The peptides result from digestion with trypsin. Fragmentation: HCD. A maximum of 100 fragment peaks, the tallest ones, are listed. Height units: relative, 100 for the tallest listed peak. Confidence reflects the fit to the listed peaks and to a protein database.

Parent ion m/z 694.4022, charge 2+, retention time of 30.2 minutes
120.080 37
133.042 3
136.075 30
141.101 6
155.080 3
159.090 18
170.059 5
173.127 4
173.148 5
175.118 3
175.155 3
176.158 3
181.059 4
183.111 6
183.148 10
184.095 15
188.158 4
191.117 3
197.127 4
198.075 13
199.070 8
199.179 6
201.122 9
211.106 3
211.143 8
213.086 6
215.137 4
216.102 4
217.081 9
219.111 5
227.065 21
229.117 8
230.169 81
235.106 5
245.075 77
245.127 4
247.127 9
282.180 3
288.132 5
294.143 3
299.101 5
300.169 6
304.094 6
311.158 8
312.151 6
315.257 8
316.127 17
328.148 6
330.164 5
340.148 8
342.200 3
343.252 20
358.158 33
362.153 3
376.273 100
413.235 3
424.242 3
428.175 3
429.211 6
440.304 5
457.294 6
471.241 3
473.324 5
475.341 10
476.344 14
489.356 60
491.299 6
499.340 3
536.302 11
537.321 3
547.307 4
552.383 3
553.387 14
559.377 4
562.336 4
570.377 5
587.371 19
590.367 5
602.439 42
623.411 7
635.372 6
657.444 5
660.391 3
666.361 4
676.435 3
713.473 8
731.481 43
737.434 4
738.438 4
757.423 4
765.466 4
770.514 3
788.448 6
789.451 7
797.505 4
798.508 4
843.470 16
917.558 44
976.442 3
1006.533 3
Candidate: EDLIWEILK[TMT6plex] - 99%
Elemental formula: C63[13C]4H107N12[15N]O18
Calculated mass: 1386.7962 Da
Mass error: -4.5 ppm
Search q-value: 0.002
Precursor neutral mass: 1386.790 Da
Order not fixed by the main ion series: E1-D2
Peak identities: y1 = 376.273; whole tag = 230.169; b2 = 245.075; y2 = 489.356; y5 = 917.558; y4 = 731.481; y3 = 602.439; b3 = 358.158; b2-H2O = 227.065; immonium W = 159.090; WE internal = 316.127; DL-CO internal = 201.122; a2 = 217.081; y4-H2O = 713.473; DL internal = 229.117; b3-H2O = 340.148; IWE internal = 429.211; IW internal = 300.169; a3 = 330.164; WE-CO internal = 288.132; DLI internal = 342.200; b4 = 471.241